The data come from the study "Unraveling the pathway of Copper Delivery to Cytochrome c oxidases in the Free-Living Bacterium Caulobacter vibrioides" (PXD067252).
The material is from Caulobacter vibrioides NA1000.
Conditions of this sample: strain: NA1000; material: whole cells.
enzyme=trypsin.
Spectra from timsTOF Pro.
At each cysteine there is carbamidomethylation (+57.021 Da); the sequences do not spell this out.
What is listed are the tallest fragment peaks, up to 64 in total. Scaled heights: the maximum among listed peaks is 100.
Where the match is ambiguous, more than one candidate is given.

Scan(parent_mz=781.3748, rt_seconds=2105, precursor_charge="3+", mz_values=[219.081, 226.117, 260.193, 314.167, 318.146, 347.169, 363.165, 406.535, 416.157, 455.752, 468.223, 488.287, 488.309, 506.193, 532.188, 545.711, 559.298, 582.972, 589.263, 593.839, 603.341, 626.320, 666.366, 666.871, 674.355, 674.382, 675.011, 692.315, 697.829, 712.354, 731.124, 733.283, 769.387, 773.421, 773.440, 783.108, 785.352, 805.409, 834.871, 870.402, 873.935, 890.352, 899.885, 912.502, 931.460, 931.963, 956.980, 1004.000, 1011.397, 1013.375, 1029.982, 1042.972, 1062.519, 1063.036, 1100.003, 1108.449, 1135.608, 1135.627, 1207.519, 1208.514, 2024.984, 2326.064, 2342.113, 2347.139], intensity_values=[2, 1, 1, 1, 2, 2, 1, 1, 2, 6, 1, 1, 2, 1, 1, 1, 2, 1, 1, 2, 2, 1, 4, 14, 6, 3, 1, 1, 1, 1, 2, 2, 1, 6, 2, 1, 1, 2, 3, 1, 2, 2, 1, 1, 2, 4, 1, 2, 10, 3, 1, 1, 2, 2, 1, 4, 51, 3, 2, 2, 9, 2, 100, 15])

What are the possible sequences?
1) SMVYDHYDPVPQHVADEVIK (prob. 0.99)

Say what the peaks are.
219.081 is b2, 260.193 is y2, 318.146 is b3, 416.157 is int YDH, 455.752 is y8++, 488.309 is y4, 506.193 is b8++, 545.711 is b9-H2O++, 559.298 is y10-H2O++, 603.341 is y5, 666.366 is y12++, 674.382 is y6, 733.283 is b6, 773.440 is y7, 785.352 is b13++, 805.409 is y14++, 834.871 is b14++, 870.402 is b15++, 873.935 is y15++, 931.460 is y16++, 1004.000 is y17-H2O++, 1011.397 is b8, 1062.519 is y18++, 1108.449 is b9, 1135.608 is y10, 1207.519 is b10, 1208.514 is b10 iso1, 2024.984 is y17, 2342.113 is precursor